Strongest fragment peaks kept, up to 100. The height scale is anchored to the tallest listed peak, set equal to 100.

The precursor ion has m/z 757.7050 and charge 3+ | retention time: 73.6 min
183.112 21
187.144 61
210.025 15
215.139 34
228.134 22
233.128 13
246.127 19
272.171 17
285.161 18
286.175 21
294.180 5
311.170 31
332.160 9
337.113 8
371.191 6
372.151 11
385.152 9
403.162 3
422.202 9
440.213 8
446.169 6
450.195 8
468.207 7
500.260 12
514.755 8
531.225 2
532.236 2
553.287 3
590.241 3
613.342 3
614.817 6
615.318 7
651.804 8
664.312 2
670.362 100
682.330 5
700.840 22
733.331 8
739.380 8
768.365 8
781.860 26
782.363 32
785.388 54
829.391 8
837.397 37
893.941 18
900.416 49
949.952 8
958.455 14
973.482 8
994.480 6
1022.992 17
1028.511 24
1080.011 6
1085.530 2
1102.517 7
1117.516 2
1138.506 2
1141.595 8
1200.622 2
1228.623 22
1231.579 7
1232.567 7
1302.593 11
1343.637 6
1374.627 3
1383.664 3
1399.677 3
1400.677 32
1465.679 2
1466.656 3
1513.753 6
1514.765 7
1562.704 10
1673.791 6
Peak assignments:
m/z 272.171: y2
m/z 500.260: y4
m/z 613.342: y5
m/z 670.362: y6
m/z 785.388: y7
m/z 900.416: y8
m/z 1028.511: y9
m/z 514.755: y9++
m/z 1141.595: y10
m/z 1228.623: y11
m/z 614.817: y11++
m/z 1400.677: y13
m/z 700.840: y13++
m/z 1513.753: y14
m/z 1673.791: y15
m/z 837.397: y15++
m/z 893.941: y16++
m/z 958.455: y17++
m/z 228.134: b2
m/z 768.365: y7-NH3
m/z 949.952: y17-NH3++
m/z 468.207: b5-NH3
m/z 371.191: GAEI internal
m/z 372.151: NGAE internal
m/z 385.152: EIC(+57.02)-H2O internal
m/z 403.162: EIC(+57.02) internal
m/z 446.169: C(+57.02)IGD internal
m/z 615.318: y11++ isotope
m/z 1514.765: y14 isotope
Top hit: LNGAEIC(+57.02)IGDSLKDN(+0.98)GINNPR
ID confidence: 99%
Modified residues: carbamidomethylation on C7 and deamidation on N15; Calculated monoisotopic mass: 2270.0961 Da; Cleavages seen: 15 of 20; Source protein: Uncharacterized protein isoform X1 (LOC106581121, A0A1S3NSH8); Measured neutral mass: 2270.093 Da

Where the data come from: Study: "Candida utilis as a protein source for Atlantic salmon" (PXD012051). The sample was prepared from Salmo salar. The peptides result from digestion with trypsin. Instrument of acquisition: Q Exactive.